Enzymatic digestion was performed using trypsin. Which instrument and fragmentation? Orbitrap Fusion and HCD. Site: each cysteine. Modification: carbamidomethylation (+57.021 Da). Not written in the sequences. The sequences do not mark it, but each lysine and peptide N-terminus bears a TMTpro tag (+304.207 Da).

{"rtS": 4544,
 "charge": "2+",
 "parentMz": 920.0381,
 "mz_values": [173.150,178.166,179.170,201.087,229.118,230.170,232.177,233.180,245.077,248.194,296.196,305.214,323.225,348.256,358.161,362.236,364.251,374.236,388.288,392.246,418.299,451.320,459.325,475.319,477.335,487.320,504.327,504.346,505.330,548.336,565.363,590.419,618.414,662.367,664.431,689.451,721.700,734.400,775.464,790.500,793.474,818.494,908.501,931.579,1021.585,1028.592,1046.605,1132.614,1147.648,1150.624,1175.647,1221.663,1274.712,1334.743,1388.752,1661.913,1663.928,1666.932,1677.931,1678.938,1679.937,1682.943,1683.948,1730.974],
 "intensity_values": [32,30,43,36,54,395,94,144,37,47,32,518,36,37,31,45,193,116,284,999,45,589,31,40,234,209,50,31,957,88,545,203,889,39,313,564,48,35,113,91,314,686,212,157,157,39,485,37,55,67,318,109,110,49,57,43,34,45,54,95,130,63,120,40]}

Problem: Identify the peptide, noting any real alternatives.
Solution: SLLAELDEVNK [0.99]

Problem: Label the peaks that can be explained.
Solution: {"y1 +K": 451.320, "y2 +N": 565.363, "y3 +V": 664.431, "y4 +E": 793.474, "y5 +D": 908.501, "y6 +L": 1021.585, "y7 +E": 1150.624, "y8 +A": 1221.663, "y9 +L": 1334.743, "b1 +S": 392.246, "b2 +L": 505.330, "b3 +L": 618.414, "b4 +A": 689.451, "b5 +E": 818.494, "b6 +L": 931.579, "b7 +D": 1046.605, "b8 +E": 1175.647, "b9 +V": 1274.712, "b10 +N": 1388.752, "y2-NH3": 548.336, "y4-H2O": 775.464, "y7-H2O": 1132.614, "b2-H2O": 487.320, "b7-H2O": 1028.592, "a1": 364.251, "a2": 477.335, "a3": 590.419, "a5": 790.500, "a8": 1147.648, "internal-AE": 201.087, "internal-LD": 229.118, "internal-DE": 245.077, "internal-ELD": 358.161, "intact tag": 305.214}

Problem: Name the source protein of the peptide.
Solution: Occludin (Ocln, Q6P6T5), residues 446 to 456.

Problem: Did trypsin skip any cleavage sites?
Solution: Missed cleavages: none.

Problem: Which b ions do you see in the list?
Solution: b1, b2, b3, b4, b5, b6, b7, b8, b9 and b10.

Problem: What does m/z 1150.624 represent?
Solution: The ion y7 gives the peak at m/z 1150.624; it corresponds to the last 7 residues (ELDEVNK), charge 1+.